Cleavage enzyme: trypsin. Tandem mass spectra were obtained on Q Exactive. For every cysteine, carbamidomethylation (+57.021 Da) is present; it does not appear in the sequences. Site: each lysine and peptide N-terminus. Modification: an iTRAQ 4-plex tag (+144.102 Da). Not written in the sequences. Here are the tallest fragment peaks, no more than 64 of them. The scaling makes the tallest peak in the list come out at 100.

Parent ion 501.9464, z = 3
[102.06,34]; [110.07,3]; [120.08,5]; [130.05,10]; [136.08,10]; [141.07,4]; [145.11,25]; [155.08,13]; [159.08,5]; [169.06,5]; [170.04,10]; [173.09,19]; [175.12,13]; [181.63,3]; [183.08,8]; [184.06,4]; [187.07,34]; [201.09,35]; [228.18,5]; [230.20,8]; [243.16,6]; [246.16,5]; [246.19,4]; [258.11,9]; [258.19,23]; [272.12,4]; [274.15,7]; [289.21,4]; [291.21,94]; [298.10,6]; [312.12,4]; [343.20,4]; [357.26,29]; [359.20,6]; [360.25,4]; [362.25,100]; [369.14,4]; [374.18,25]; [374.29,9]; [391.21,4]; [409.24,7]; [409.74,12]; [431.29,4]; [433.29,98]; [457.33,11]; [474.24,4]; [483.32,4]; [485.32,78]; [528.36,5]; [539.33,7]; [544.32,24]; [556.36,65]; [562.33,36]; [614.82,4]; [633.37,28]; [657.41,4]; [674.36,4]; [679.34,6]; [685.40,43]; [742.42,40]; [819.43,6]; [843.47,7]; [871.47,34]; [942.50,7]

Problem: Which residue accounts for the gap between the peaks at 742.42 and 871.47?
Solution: They sit 129.05 apart, and that matches glutamate (E) (residue mass 129.04).

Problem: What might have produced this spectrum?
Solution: {"IVQAEGEAEAAK": 0.99}

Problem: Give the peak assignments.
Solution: 102.06 Imm-E; 145.11 cleaved tag; 159.08 internal EG-CO; 169.06 internal EG-H2O; 173.09 internal AE-CO; 181.63 y2++; 183.08 internal AE-H2O; 187.07 internal EG; 201.09 internal AE; 230.20 a1; 258.11 internal AEG; 258.19 b1; 272.12 internal AEA; 291.21 y1; 357.26 b2; 362.25 y2; 433.29 y3; 457.33 a3; 485.32 b3; 528.36 a4; 539.33 b4-NH3; 544.32 y4-H2O; 556.36 b4; 562.33 y4; 614.82 y11-H2O++; 633.37 y5; 657.41 a5; 685.40 b5; 742.42 b6; 819.43 y7; 843.47 a7; 871.47 b7; 942.50 b8

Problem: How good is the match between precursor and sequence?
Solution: Calculation gives m/z 501.9467, hence an error of -0.7 ppm.

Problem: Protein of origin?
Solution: Prohibitin-2 (Phb2, O35129), residues 225 to 236.

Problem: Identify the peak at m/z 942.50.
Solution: m/z 942.50 represents b8, namely the first 8 residues (IVQAEGEA), charge 1+.